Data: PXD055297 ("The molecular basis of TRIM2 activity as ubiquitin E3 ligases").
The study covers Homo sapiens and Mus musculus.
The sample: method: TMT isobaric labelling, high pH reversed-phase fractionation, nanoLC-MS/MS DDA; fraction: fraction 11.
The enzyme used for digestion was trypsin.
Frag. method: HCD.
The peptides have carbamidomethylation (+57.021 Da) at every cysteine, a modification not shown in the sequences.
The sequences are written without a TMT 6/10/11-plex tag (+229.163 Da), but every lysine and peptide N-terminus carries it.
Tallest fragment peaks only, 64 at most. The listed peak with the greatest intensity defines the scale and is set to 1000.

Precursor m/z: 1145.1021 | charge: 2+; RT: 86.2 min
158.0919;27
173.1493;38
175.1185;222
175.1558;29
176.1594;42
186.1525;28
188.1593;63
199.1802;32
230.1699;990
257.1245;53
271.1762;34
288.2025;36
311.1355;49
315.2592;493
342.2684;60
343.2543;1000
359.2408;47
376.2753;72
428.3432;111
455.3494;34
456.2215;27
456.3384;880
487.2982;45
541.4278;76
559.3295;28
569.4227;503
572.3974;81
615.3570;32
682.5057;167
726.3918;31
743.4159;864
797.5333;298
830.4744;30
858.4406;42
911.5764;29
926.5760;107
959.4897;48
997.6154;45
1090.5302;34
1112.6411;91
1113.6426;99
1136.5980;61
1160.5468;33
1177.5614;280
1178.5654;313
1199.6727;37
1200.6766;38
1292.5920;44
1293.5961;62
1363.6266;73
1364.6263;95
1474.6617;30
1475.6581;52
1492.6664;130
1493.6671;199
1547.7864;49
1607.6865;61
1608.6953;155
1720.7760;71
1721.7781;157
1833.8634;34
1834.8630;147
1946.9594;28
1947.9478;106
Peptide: IIILDEADSMTDGAQQALR - almost certain, 99%
PTMs: only the fixed ones; Formula: C94[13C]4H166N25[15N]O34S; Calculated mass: 2288.1885 Da; Mass error: +0.5 ppm; Matched intensity: 86%; Backbone bonds with an ion: 17 of 18; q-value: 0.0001; Measured neutral mass: 2288.190 Da
Peak identities:
158.0919  y1-NH3
175.1185  y1
230.1699  tag ion
257.1245  internal-QQ
271.1762  y2-NH3
288.2025  y2
315.2592  a1
343.2543  b1
359.2408  y3
428.3432  a2
456.3384  b2
487.2982  y4
541.4278  a3
569.4227  b3
615.3570  y5
682.5057  b4
726.3918  y7-NH3
743.4159  y7
797.5333  b5
858.4406  y8
926.5760  b6
959.4897  y9
997.6154  b7
1090.5302  y10
1112.6411  b8
1113.6426  b8 M+1
1136.5980  precursor-NH3²⁺
1160.5468  y11-NH3
1177.5614  y11
1178.5654  y11 M+1
1199.6727  b9
1200.6766  b9 M+1
1292.5920  y12
1293.5961  y12 M+1
1363.6266  y13
1364.6263  y13 M+1
1474.6617  y14-H2O
1475.6581  y14-H2O M+1
1492.6664  y14
1493.6671  y14 M+1
1607.6865  y15
1720.7760  y16
1833.8634  y17
1946.9594  y18